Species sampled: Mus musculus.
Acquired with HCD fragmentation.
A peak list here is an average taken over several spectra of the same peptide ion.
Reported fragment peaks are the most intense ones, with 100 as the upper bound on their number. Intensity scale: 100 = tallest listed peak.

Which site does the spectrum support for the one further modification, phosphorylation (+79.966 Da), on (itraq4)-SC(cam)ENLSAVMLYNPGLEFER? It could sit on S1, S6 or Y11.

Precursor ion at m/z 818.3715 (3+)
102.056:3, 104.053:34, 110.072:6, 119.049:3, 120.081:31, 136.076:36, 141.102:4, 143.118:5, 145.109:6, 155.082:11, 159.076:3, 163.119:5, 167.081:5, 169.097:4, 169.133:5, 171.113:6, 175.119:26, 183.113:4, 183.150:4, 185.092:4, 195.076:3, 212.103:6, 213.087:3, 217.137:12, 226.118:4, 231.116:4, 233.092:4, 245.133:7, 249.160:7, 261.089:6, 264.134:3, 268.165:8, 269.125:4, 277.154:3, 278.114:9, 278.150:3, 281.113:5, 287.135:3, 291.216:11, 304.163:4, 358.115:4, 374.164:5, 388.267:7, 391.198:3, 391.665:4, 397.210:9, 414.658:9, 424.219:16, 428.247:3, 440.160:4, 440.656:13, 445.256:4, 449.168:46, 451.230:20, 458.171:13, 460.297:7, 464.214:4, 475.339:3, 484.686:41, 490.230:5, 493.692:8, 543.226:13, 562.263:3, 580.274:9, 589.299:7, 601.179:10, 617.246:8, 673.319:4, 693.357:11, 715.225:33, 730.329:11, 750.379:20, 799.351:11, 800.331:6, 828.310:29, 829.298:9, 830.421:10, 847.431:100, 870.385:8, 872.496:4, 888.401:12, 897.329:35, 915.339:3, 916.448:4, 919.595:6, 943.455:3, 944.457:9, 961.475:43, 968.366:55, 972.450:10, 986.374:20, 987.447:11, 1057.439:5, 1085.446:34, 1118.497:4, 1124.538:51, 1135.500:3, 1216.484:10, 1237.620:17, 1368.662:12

ion(s): b3 at 601.179, b4 at 715.225 and b5 at 828.310 | fits: S1 | does not fit: S6. It is S1, and not Y11, that fits b4 at 715.225, b8 at 1085.446 and y9 at 1124.538. The modification sits at S1, so the peptide is (itraq4)-S(ph)C(cam)ENLSAVMLYNPGLEFER.

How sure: 0.99
Fragment annotation: 847.431 is y7; 968.366 is b7-H2O; 1124.538 is y9; 961.475 is y8; 136.076 is imm Y; 897.329 is b6-H2O; 104.053 is imm M; 1085.446 is b8; 715.225 is b4; 120.081 is imm F; 828.310 is b5; 175.119 is y1; 750.379 is y6; 986.374 is b7; 451.230 is y3; 1237.620 is y10; 424.219 is y7++; 1368.662 is y11; 217.137 is internal ML-CO; 888.401 is b7-H3PO4; 693.357 is y5; 730.329 is b5-H3PO4; 155.082 is internal PG; 1216.484 is b9; 601.179 is b3; 580.274 is y4; 944.457 is y8-NH3; 397.210 is internal PGLE; 278.114 is internal YN; 617.246 is b4-H3PO4; 268.165 is internal PGL; 249.160 is internal LY-CO; 245.133 is internal ML; 171.113 is internal AV; 212.103 is internal NP; 145.109 is cleaved tag; 143.118 is internal AV-CO; 374.164 is b2-H3PO4; 1057.439 is a8; 269.125 is internal NPG; 231.116 is internal VM; 226.118 is y3++; 673.319 is internal PGLEFE; 304.163 is y2; 102.056 is imm E; 391.198 is internal LYN; 277.154 is internal LY; 943.455 is y8-H2O; 159.076 is internal SA; 562.263 is y4-H2O; 915.339 is b6; 287.135 is y2-NH3